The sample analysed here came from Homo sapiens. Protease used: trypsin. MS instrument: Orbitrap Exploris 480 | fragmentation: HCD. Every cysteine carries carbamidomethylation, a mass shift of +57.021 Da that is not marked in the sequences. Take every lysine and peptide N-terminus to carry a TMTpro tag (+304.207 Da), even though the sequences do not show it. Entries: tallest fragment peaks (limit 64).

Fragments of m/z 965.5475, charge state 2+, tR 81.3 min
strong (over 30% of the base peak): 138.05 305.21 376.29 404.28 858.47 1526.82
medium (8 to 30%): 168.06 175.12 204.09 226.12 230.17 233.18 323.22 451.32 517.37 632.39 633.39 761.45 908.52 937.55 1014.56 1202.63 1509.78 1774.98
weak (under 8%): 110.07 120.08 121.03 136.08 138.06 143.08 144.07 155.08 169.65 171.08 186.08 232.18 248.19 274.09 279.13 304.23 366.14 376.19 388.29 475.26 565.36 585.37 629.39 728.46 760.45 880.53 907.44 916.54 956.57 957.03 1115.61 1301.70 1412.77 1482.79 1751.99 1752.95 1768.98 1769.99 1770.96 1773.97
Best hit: VPQVSTPTLVEVSRN
Conf.: 99%
Elemental formula: C78[13C]7H145N21[15N]2O27 | Calculated monoisotopic mass: 1929.0856 Da | Mass error: -2.7 ppm | Intensity explained: 43% | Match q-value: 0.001 | Taxon: Homo sapiens | Neutral mass: 1929.080 Da | Order not fixed by the main ion series: P2-Q3, P7-E11, S13-N15
Labelled peaks: 404.28: b1 | 1526.82: y14 | 376.29: a1 | 305.21: whole tag | 1509.78: y14-NH3 | 1014.56: y9 | 1202.63: y11 | 1301.70: y12 | 475.26: y4 | 916.54: b6 | 957.03: precursor-NH3 2+ | 728.46: b4 | 1115.61: y10 | 376.19: y3 | 629.39: b3